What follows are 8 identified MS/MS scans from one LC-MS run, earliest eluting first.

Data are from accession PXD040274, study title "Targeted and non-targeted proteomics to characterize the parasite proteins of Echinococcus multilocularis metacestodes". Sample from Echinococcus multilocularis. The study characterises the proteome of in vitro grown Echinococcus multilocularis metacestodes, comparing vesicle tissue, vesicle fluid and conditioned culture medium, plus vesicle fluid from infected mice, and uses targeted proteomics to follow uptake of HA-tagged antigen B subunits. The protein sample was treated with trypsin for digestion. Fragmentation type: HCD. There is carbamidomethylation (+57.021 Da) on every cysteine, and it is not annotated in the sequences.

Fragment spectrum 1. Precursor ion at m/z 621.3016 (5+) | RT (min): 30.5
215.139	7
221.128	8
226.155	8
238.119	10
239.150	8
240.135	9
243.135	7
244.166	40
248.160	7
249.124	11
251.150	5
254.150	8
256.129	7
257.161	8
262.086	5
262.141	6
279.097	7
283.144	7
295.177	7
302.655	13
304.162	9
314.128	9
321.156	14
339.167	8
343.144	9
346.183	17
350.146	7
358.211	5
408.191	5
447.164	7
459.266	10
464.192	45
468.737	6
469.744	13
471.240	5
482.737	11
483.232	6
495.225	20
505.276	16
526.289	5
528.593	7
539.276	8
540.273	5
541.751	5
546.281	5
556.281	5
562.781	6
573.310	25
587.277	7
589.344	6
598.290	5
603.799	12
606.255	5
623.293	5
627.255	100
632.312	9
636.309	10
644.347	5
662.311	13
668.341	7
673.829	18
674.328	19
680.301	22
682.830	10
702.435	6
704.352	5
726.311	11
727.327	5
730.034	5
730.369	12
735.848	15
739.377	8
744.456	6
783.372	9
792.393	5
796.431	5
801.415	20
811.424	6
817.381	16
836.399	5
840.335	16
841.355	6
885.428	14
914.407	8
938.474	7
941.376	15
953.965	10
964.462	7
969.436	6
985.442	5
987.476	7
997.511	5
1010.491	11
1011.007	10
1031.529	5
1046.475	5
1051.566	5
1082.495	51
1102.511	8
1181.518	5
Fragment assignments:
  238.119 internal PAS-18
  239.150 b2-18
  240.135 b2-17
  254.150 internal PVG
  256.129 internal PAS
  257.161 b2
  304.162 y2
  314.128 y4(2+)
  350.146 internal PDH
  358.211 b3
  447.164 y3-17
  464.192 y3
  505.276 b4
  541.751 y9(2+)
  589.344 internal PVGVVH
  598.290 y10(2+)
  627.255 y4
  636.309 b17(3+)
  668.341 b5
  730.034 b20(3+)
  730.369 b20(3+) iso1
  783.372 b6
  885.428 b16(2+)
  914.407 y7
  953.965 b17(2+)
  969.436 b8
  985.442 y8
  1010.491 b18(2+)
  1082.495 y9
  1181.518 b10
Candidates:
* KQTFYDGEPDHPVGVVHLPASTVYCER selected as M+1 [very high]
Calculated monoisotopic mass: 3100.4713 Da
Neutral mass: 3101.472 Da (M+1 peak)

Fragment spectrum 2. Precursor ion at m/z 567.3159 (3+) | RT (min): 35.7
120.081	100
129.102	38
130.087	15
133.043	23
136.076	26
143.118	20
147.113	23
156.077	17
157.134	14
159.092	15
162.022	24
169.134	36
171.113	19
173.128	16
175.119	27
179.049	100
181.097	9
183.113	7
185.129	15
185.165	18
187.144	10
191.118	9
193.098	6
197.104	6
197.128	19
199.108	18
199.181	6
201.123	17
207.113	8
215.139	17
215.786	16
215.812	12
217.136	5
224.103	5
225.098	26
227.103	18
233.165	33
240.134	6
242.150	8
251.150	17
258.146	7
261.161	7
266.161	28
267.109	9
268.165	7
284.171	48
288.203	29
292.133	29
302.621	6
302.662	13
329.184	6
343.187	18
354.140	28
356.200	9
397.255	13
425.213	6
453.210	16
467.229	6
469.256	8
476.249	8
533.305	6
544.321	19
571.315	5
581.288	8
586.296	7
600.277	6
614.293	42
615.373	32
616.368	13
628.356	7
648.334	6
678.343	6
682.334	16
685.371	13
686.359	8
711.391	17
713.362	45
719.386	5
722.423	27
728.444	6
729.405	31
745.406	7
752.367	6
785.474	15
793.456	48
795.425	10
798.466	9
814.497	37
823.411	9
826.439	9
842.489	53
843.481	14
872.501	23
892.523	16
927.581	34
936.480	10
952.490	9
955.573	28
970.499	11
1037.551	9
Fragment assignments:
  120.081 immonium F
  129.102 y1-18
  130.087 y1-17
  147.113 y1
  233.165 a2
  240.134 internal ISG-18
  242.150 internal GLA
  258.146 internal ISG
  261.161 b2
  266.161 y2-18
  284.171 y2
  329.184 internal SGLA
  354.140 internal SHE
  397.255 y3
  453.210 internal SHEV
  469.256 internal AFLH
  544.321 y4
  586.296 a5
  614.293 b5
  685.371 a6
  713.362 b6
  719.386 y13(2+)
  728.444 y6
  785.474 y7
  826.439 b7
  872.501 y8
  952.490 b9-18
  970.499 b9
Candidates:
* FISHEVISGLAFLHK selected as M+2 [high]
Calculated monoisotopic mass: 1696.9301 Da
Neutral mass: 1698.926 Da (M+2 peak)

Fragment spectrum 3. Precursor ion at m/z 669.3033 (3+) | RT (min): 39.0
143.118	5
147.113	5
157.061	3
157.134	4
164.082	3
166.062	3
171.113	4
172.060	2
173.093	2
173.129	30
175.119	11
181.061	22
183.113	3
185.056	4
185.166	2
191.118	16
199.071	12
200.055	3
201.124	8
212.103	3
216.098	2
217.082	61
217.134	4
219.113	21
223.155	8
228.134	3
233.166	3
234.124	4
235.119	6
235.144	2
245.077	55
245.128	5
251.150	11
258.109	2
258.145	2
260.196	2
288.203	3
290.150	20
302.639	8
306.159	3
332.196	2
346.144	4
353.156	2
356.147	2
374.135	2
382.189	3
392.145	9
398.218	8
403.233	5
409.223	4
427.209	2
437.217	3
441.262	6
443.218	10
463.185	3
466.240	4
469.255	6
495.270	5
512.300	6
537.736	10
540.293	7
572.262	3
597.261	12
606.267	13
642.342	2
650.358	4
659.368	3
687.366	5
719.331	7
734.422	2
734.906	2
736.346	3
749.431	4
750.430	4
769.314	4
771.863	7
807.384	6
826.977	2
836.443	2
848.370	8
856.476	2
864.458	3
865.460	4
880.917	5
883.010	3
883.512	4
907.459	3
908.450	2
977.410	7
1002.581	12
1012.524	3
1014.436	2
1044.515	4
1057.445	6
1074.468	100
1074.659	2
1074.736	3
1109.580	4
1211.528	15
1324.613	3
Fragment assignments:
  175.119 y1
  191.118 internal FA-28
  217.082 a2
  219.113 internal FA
  223.155 internal LH-28
  235.119 internal HP
  245.077 b2
  251.150 internal LH
  290.150 internal FAA
  306.159 y2
  332.196 internal AFL
  356.147 internal PEE
  374.135 b3-18
  392.145 b3
  398.218 internal FLH
  403.233 internal AAFL
  437.217 internal FAAF
  443.218 y3
  463.185 b4
  469.255 internal AFLH
  495.270 internal FLHP
  537.736 y8(2+)
  572.262 y4
  597.261 y9-18(2+)
  606.267 y9(2+)
  719.331 y5
  736.346 y11(2+)
  769.314 internal PEEFEH
  771.863 y12(2+)
  807.384 y13(2+)
  848.370 y6
  880.917 y14(2+)
  977.410 y7
  1057.445 y8-17
  1074.468 y8
  1211.528 y9
  1324.613 y10
Candidates:
* DEFAAFLHPEEFEHMR selected as M+1 [very high]
Calculated monoisotopic mass: 2003.8836 Da
Neutral mass: 2004.888 Da (M+1 peak)

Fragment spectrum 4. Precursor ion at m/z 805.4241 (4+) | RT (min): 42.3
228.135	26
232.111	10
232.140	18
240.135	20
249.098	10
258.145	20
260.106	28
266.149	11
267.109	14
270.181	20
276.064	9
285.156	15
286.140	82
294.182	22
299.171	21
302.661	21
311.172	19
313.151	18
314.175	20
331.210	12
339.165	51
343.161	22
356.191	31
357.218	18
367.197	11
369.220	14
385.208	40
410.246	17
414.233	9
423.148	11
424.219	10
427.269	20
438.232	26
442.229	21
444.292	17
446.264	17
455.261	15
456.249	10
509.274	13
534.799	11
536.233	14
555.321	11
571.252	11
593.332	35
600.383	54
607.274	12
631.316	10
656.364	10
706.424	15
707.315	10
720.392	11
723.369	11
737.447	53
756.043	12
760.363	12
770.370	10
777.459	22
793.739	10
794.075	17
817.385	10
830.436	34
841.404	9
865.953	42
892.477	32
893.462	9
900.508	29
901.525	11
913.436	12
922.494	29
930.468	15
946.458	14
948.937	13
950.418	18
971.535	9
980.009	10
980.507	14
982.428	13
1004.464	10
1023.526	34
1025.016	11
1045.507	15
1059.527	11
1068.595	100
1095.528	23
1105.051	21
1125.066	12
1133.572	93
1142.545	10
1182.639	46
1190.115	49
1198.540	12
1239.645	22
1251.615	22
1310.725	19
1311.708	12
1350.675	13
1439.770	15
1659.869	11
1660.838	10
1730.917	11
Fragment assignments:
  228.135 internal NL
  232.140 y2
  240.135 internal EK-18
  258.145 internal EK
  270.181 internal LGV
  285.156 internal NLG
  286.140 internal VAD
  299.171 b3
  331.210 y3
  339.165 b4-17
  343.161 internal GVAD
  356.191 b4
  369.220 y7(2+)
  385.208 internal VADV
  423.148 internal GYSD
  427.269 y4-17
  438.232 b5-17
  444.292 y4
  455.261 b5
  509.274 b6-17
  534.799 y10(2+)
  600.383 y6
  720.392 y13(2+)
  723.369 b8-17
  737.447 y7
  756.043 y21(3+)
  793.739 y22(3+)
  794.075 y22(3+) iso1
  830.436 y15(2+)
  865.953 y16(2+)
  900.508 y8
  922.494 y17(2+)
  971.535 y9
  980.009 y18(2+)
  980.507 y18(2+) iso1
  1023.526 y19(2+)
  1068.595 y10
  1105.051 y20(2+)
  1125.066 y21-17(2+)
  1133.572 y21(2+)
  1182.639 y11
  1190.115 y22(2+)
  1239.645 y23(2+)
  1310.725 y12
  1439.770 y13
  1659.869 y15
  1730.917 y16
Candidates:
* ANLGVADVVLGYSDIAGYEKNPAYHGVIVGR selected as M+1 [very high]
Calculated monoisotopic mass: 3216.6568 Da
Neutral mass: 3217.667 Da (M+1 peak)

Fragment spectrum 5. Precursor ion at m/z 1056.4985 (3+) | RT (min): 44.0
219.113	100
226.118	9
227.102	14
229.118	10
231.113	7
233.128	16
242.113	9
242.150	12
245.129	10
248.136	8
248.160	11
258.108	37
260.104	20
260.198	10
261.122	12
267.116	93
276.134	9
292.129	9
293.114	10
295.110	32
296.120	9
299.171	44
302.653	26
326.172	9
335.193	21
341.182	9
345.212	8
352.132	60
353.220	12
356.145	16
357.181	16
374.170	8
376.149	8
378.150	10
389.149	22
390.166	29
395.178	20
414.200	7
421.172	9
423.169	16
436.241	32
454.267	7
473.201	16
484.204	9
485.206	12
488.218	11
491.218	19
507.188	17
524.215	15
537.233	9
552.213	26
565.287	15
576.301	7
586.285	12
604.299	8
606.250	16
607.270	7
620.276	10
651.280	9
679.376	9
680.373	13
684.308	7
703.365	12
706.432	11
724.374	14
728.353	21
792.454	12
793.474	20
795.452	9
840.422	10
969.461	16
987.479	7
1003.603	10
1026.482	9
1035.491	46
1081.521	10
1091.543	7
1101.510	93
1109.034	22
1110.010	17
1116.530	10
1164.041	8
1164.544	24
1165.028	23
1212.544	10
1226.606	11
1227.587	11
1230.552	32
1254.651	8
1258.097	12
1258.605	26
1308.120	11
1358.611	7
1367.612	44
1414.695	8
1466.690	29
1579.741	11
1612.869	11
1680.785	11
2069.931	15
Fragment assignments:
  227.102 internal EP
  229.118 internal EV
  233.128 internal PY-28
  242.150 internal IQ
  245.129 internal FP
  248.160 y2
  258.108 internal GAE
  261.122 internal PY
  267.116 a2
  276.134 internal QF
  293.114 internal YE
  295.110 b2
  299.171 internal GIQ
  335.193 y3
  352.132 b3
  374.170 internal EPF
  389.149 internal MGAE
  390.166 internal PYE
  423.169 b4
  436.241 y4
  524.215 a5
  537.233 internal FPYE
  552.213 b5
  565.287 y5
  604.299 internal PYETI
  607.270 y10-17(2+)
  651.280 b6
  684.308 y11(2+)
  703.365 internal PYETIV
  728.353 y6
  1026.482 y17-18(2+)
  1035.491 y17(2+)
  1081.521 b19(2+)
  1101.510 y9
  1109.034 y18(2+)
  1164.041 y19-18(2+)
  1164.544 y19-17(2+)
  1212.544 y10-18
  1230.552 y10
  1258.097 y21(2+)
  1258.605 y21(2+) iso1
  1367.612 y11
  1466.690 y12
Candidates:
* YMGAEVGIQFPYETIVHEPFEYETSTK selected as M+2 [high]
Calculated monoisotopic mass: 3164.4689 Da
Neutral mass: 3166.474 Da (M+2 peak)

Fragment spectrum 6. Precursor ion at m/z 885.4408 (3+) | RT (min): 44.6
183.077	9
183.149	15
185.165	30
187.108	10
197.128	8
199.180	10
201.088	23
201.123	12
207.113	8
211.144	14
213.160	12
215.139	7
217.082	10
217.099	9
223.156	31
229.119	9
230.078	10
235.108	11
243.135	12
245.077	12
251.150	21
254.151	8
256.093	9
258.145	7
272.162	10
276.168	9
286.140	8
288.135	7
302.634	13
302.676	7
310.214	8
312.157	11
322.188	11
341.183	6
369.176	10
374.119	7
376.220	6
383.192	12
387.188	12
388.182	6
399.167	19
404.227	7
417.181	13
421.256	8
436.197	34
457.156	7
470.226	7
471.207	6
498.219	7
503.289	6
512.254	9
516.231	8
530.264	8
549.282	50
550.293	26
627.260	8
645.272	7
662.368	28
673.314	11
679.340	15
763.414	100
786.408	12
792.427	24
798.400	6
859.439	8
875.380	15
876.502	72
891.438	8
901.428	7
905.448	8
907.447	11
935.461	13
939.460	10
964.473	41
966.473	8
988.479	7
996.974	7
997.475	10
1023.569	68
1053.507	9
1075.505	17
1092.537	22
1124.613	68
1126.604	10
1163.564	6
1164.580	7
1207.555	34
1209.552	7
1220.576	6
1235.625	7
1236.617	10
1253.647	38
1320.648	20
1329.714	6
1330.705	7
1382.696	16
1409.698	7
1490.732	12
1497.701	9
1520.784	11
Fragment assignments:
  183.077 b2-18
  201.088 b2
  286.140 internal IDG
  322.188 y2
  388.182 internal DGSK
  404.227 y3-17
  417.181 b4-18
  421.256 y3
  530.264 b5-18
  550.293 y4
  679.340 y5
  792.427 y6
  907.447 y7
  939.460 y17(2+)
  964.473 y8
  988.479 y18-17(2+)
  996.974 y18(2+)
  997.475 y18(2+) iso1
  1053.507 y19(2+)
  1075.505 y9-17
  1092.537 y9
  1163.564 b11
  1207.555 y10
  1220.576 b12
  1253.647 y23-18(2+)
  1320.648 y11
  1490.732 y13
Candidates:
* EAFSLIDGSKDGIIDQGDLEEVFR selected as M+1 [high]
Calculated monoisotopic mass: 2652.2919 Da
Neutral mass: 2653.301 Da (M+1 peak)

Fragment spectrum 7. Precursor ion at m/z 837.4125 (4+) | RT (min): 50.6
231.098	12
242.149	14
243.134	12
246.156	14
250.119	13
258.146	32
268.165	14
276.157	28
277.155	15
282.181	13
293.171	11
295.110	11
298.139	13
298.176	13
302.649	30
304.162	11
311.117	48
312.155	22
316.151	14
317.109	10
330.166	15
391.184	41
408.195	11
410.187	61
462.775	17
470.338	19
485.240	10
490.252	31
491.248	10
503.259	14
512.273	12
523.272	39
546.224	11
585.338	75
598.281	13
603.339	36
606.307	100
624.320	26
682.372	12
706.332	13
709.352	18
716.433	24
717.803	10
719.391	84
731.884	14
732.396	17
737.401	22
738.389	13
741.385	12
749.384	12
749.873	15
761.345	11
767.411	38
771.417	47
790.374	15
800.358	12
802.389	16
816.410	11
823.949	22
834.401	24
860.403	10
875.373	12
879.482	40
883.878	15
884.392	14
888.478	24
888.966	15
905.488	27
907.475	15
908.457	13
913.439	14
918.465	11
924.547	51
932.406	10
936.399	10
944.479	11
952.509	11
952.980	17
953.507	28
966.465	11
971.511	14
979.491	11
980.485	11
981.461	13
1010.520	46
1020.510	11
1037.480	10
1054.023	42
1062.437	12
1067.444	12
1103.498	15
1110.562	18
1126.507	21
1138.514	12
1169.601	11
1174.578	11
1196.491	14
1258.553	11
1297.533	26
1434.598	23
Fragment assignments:
  304.162 y2
  312.155 b3-18
  330.166 b3
  512.273 b5-18
  682.372 b7-18
  706.332 y5
  717.803 y11(2+)
  860.403 y14(2+)
  936.399 y7
  981.461 y16(2+)
  1067.444 y8
  1138.514 y19(2+)
  1196.491 y9
  1297.533 y10
  1434.598 y11
Candidates:
* VTELSVALQQANEELTALHTEMTECLEER selected as M+2 [high]
* KENYGLEYELSDEELACLESLVTSLERR selected as M+1 [very low]
Calculated monoisotopic mass: 3343.5912 Da
Neutral mass: 3345.621 Da (M+2 peak)

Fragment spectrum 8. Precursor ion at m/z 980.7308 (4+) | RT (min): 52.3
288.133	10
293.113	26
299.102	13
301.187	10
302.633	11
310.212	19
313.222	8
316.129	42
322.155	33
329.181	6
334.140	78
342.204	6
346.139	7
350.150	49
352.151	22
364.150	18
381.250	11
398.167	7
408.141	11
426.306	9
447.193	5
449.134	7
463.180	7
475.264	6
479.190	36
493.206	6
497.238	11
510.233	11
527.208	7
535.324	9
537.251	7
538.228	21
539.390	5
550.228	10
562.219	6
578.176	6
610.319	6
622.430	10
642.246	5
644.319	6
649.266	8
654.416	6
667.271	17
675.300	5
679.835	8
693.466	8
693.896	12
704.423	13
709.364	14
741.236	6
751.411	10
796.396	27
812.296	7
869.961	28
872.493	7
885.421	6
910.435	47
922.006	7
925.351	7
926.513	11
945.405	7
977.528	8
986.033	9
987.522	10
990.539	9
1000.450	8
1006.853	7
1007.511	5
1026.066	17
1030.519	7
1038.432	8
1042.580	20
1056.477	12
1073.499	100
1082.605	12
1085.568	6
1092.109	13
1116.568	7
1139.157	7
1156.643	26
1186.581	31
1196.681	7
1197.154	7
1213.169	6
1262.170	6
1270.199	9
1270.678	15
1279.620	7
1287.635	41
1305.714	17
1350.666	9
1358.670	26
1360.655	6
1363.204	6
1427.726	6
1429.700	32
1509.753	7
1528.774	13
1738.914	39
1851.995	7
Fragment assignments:
  288.133 internal WE-28
  293.113 internal EY
  310.212 internal PIV
  313.222 internal IAK
  316.129 internal WE
  322.155 internal YW-28
  334.140 b3-18
  342.204 internal DLI
  346.139 internal EYA-18
  350.150 internal YW
  352.151 b3
  364.150 internal EYA
  381.250 internal PIVA
  408.141 internal YED
  426.306 internal LIAK
  447.193 internal SMDL
  449.134 internal DSMD
  475.264 y4
  479.190 internal YWE
  510.233 a4
  537.251 y9(2+)
  538.228 b4
  550.228 internal WEYA
  644.319 y11(2+)
  649.266 b5-18
  667.271 b5
  679.835 y12(2+)
  709.364 y6
  796.396 y7
  869.961 y16(2+)
  910.435 y8
  926.513 y17(2+)
  990.539 y18(2+)
  1026.066 y19(2+)
  1056.477 y9-17
  1073.499 y9
  1082.605 y20(2+)
  1139.157 y21(2+)
  1186.581 y10
  1196.681 y22(2+)
  1262.170 y23(2+)
  1287.635 y11
  1305.714 y24(2+)
  1358.670 y12
  1363.204 y25(2+)
  1427.726 y26(2+)
  1429.700 y13
  1528.774 y14
  1738.914 y16
  1851.995 y17
Candidates:
* STYWEYAYEDSMDLIAKLPIVAATIYNSSFRDGK selected as M+2 [very high]
Calculated monoisotopic mass: 3916.8870 Da
Neutral mass: 3918.894 Da (M+2 peak)